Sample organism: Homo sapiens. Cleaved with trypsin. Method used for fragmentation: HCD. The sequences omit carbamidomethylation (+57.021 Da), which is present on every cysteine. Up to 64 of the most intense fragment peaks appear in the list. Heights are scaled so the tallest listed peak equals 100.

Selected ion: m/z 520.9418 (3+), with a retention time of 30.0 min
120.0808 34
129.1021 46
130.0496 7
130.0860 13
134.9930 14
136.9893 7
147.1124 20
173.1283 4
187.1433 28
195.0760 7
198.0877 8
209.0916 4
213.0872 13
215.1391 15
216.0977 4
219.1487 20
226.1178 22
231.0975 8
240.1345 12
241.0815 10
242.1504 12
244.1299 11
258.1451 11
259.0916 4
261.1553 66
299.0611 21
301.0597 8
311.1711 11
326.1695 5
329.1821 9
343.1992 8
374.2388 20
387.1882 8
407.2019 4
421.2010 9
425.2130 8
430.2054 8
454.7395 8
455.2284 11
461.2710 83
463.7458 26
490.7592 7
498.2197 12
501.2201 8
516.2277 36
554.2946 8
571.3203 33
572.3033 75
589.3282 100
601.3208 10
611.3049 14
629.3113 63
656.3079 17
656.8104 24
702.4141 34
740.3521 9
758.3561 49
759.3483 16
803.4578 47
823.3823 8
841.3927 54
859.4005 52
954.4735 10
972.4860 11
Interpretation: KQ(deam)EELETLQSINK
Certainty: 99%
Chemical formula: C66H113N17O26 | Calculated mass: 1559.8043 Da | Intensity explained: 78% | Bonds covered: 11 of 12 | From protein: Calcium-binding and coiled-coil domain-containing protein 2 (CALCOCO2, Q13137) | Location: 180-192 | Protein's organism: Homo sapiens | Neutral mass: 1559.804 Da
Peak annotations: 129.1021 [y1-H2O]; 130.0860 [y1-NH3]; 147.1124 [y1]; 187.1433 [int TL-CO]; 198.0877 [int QS-H2O]; 213.0872 [int ET-H2O]; 215.1391 [int TL]; 216.0977 [int QS]; 231.0975 [int ET]; 240.1345 [b2-H2O]; 241.0815 [int Q(deam)E-H2O]; 242.1504 [int LQ]; 244.1299 [y2-NH3]; 258.1451 [b2]; 259.0916 [int Q(deam)E]; 261.1553 [y2]; 311.1711 [int LQS-H2O]; 329.1821 [int LQS]; 343.1992 [y6-NH3++]; 374.2388 [y3]; 387.1882 [b3]; 421.2010 [b7-H2O++]; 430.2054 [b7++]; 461.2710 [y4]; 498.2197 [b4-H2O]; 501.2201 [int Q(deam)EEL]; 516.2277 [b4]; 571.3203 [y5-H2O]; 572.3033 [y5-NH3]; 589.3282 [y5]; 601.3208 [a5]; 611.3049 [b5-H2O]; 629.3113 [b5]; 702.4141 [y6]; 740.3521 [b6-H2O]; 758.3561 [b6]; 803.4578 [y7]; 841.3927 [b7-H2O]; 859.4005 [b7]; 954.4735 [b8-H2O]; 972.4860 [b8]